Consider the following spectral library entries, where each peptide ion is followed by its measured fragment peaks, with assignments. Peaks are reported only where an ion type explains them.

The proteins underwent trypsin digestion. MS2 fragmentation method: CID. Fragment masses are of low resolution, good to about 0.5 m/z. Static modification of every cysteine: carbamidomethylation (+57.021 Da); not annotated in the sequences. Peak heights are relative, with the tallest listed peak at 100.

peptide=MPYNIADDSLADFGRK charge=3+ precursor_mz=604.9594
311.8 4 y5^2
392.4 8 b3
447.3 8 y8^2
504.9 20 y9^2
507.5 24 y4
508.5 6 y4 isotope
587.4 4 b11-H2O^2
589.0 8 y11-H2O^2
622.5 15 y5
654.6 28 y12^2
693.4 17 y6
711.6 37 y13^2
793.0 51 y14^2
805.4 3 b7
832.9 11 y15-H2O^2 or y15-NH3^2
841.5 100 y15^2
893.6 8 y8
Probability correct: 99%

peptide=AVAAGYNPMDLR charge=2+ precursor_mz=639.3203
285.2 6 a4
288.2 52 y2
370.2 6 b5
386.2 17 y3-NH3
403.4 10 y3
515.3 6 b6-H2O
518.8 17 y9^2
533.2 27 b6
554.3 72 y10^2
613.3 9 y5-H2O
629.4 7 b7-H2O
631.5 27 y5
745.4 76 y6
891.5 10 y7-NH3
908.5 45 y7
965.5 100 y8
990.4 34 b10
1036.6 29 y9
1103.4 8 b11
1107.7 29 y10
Probability correct: 99%

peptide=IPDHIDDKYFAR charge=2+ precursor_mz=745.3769
463.4 11 b4
556.5 7 y4
574.0 6 y9-H2O^2
576.5 7 b5
583.2 100 y9^2
640.6 19 y10^2
684.5 53 y5
685.6 11 y5 isotope
689.2 60 y11^2
691.3 7 b6
736.5 14 precursor-H2O^2
799.7 15 y6
800.9 4 y6 isotope
806.3 13 b7
914.5 25 y7
915.5 13 y7 isotope
1027.5 14 y8
1028.7 10 y8 isotope
1164.5 11 y9
Probability correct: 99%

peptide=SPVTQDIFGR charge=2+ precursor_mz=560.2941
232.2 10 y2
266.2 9 b3-H2O
284.2 21 b3
379.2 21 y3
385.2 9 b4
459.4 12 y8-H2O^2
492.4 29 y4
507.9 8 y9-H2O^2
513.3 9 b5
516.8 25 y9^2
551.2 35 precursor-H2O^2
607.5 28 y5
628.3 6 b6
718.3 9 y6-NH3
735.5 41 y6
836.5 100 y7
935.6 26 y8
Probability correct: 99%